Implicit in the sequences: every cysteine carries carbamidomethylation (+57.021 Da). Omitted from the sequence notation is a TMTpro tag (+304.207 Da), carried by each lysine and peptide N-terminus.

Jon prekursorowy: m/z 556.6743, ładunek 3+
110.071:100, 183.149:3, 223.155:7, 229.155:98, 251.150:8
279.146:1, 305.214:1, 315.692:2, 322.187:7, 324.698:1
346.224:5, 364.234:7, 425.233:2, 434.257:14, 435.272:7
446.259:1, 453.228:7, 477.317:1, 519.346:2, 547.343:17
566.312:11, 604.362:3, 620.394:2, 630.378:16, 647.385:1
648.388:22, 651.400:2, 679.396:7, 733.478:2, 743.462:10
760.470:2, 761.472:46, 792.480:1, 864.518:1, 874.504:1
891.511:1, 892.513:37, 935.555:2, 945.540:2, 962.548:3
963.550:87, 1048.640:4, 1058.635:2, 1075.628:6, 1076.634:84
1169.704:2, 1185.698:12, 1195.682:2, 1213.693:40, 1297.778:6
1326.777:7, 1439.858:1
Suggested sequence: ELTLMALHIIPL
Chance of being right: 99%
Modified residues: only the fixed ones
Calculated mass: 1667.0016 Da
Precursor error: -0.3 ppm
Bond coverage: 10 of 11
Order not shown by the fragments: P11-L12
Peak identities:
- imm. H, 110.071
- internal LH-CO, 223.155
- y2, 229.155
- internal LH, 251.150
- intact tag, 305.214
- internal ALH, 322.187
- internal LHI, 364.234
- b1, 434.257
- internal ALHI, 435.272
- internal MALH, 453.228
- internal LHII, 477.317
- a2, 519.346
- b2, 547.343
- a3, 620.394
- b3-H2O, 630.378
- b3, 648.388
- a4, 733.478
- b4-H2O, 743.462
- b4, 761.472
- a5, 864.518
- b5-H2O, 874.504
- b5, 892.513
- a6, 935.555
- b6-H2O, 945.540
- b6, 963.550
- a7, 1048.640
- b7, 1076.634
- a8, 1185.698
- b8-H2O, 1195.682
- b8, 1213.693
- b9, 1326.777
- b10, 1439.858

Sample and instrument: Species: Rattus norvegicus. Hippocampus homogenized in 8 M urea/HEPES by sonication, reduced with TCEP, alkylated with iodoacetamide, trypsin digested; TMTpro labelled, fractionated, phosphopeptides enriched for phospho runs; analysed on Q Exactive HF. Experimental condition: material: hippocampus; time: young adult (8 weeks old at start); tmt mix: ethanol gavage and water gavage rats; fraction: 18. The enzyme used for digestion was trypsin. The mass spectrometer was Q Exactive HF.